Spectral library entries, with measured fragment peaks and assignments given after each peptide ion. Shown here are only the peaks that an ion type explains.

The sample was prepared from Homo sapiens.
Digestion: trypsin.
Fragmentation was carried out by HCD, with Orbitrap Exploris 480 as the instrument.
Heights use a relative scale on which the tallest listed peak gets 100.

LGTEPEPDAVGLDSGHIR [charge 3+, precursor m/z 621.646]
110.071(33) "Imm-H"
143.118(19) "a2+"
171.113(59) "b2+"
175.118(59) "y1+"
254.150(30) "b3-H2O+"
272.161(15) "b3+"
284.125(29) "int(PDA)"
383.192(35) "b4-H2O+"
569.313(30) "y5+"
618.818(62) "y12++"
684.336(48) "y6+"
797.431(23) "y7+"
854.438(100) "y8+"
953.520(17) "y9+"
1024.549(18) "y10+"
1236.633(60) "y12+"
Confidence in the match: 0.99